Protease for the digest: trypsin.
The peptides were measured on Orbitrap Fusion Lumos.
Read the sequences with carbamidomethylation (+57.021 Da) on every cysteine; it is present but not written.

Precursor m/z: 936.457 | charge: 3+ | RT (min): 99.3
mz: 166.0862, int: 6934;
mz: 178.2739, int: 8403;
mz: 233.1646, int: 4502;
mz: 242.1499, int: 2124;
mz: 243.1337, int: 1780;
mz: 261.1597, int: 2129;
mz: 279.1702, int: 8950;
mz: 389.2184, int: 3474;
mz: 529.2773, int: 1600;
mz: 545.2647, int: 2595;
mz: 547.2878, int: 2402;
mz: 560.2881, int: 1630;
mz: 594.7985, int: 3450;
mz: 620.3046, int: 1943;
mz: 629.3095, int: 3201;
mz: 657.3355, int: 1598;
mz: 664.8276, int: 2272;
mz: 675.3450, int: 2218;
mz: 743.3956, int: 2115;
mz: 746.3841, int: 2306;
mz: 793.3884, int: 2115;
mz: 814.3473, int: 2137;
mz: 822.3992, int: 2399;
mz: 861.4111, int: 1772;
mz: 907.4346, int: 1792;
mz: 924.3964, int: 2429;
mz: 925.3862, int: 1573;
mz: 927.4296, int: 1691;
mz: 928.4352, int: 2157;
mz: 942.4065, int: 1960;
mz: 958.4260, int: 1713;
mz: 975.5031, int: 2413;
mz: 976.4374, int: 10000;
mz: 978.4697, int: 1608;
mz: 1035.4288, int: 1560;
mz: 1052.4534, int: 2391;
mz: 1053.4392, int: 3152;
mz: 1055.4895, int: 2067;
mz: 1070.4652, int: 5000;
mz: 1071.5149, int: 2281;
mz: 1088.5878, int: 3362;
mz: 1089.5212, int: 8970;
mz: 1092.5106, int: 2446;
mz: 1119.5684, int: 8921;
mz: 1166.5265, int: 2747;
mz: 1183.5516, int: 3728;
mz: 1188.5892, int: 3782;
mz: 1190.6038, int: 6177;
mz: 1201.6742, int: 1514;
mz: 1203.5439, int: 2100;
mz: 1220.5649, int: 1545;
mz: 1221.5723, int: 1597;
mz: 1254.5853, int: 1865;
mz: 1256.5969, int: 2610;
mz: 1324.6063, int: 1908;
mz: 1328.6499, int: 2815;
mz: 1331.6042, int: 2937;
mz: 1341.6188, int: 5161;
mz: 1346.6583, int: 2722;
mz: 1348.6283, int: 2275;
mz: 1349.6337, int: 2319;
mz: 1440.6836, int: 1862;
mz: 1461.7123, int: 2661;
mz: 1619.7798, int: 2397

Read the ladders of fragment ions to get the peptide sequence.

For the precursor at m/z 936.457 in charge state 3+, the neutral mass is 2806.349 Da.

y series, C-terminal end first, starting from the mass of water plus a proton (19.018):
y1 166.0862: +147.0684 = F
y2 279.1702: +113.0840 = L/I
y ion 793.3884: +514.2182 = a gap (residues unknown)
y ion 907.4346: +114.0462 = N
y ion 978.4697: +71.0351 = A
y ion 1092.5106: +114.0409 = N
y ion 1220.5649: +128.0543 = Q
y ion 1348.6283: +128.0634 = Q
y ion 1461.7123: +113.0840 = L/I
y ion 1619.7798: +158.0675 = a gap that could be A + S, or G + T
The whole peptide (MH+) lies 1187.58 above the last y ion, matching a gap (residues unknown)

b fragments, read from the N-terminus, starting with one proton (1.007):
b2 261.1597: +260.1524 = a gap that could be F + L/I
b3 389.2184: +128.0587 = Q
b5 547.2878: +158.0694 = a gap that could be A + S, or G + T
b6 675.3450: +128.0572 = Q
b7 746.3841: +71.0391 = A
b8 861.4111: +115.0270 = D
b9 976.4374: +115.0263 = D
b10 1089.5212: +113.0838 = L/I
b11 1188.5892: +99.0680 = V
b13 1346.6583: +158.0691 = a gap that could be A + S, or G + T

Reading, N- to C-terminus: {260.1524}Q{158.0694}QADDLV{158.0691}LQQNAN{514.2182}LF (unresolved stretches are given as masses). Each L may be isoleucine.

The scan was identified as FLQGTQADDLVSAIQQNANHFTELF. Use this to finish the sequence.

- FL: calculated 260.152, observed 260.1524
- GT: calculated 158.069, observed 158.0694
- SA: calculated 158.069, observed 158.0691
- HFTE: calculated 514.218, observed 514.2182
Calculated mass 2806.356 Da; observed 2806.349 Da.

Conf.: confident
Labelled peaks:
166.0862	y1
233.1646	a2
242.1499	internal LQ
243.1337	internal EL
261.1597	b2
279.1702	y2
389.2184	b3
529.2773	b5-H2O
547.2878	b5
657.3355	b6-H2O
675.3450	b6
746.3841	b7
793.3884	y6
861.4111	b8
907.4346	y7
958.4260	b9-H2O
976.4374	b9
978.4697	y8
1071.5149	b10-H2O
1089.5212	b10
1092.5106	y9
1188.5892	b11
1203.5439	y10-NH3
1220.5649	y10
1221.5723	y10 isotope
1256.5969	b23-NH3 2+
1328.6499	b13-H2O
1331.6042	y11-NH3
1346.6583	b13
1348.6283	y11
1349.6337	y11 isotope
1461.7123	y12
1619.7798	y14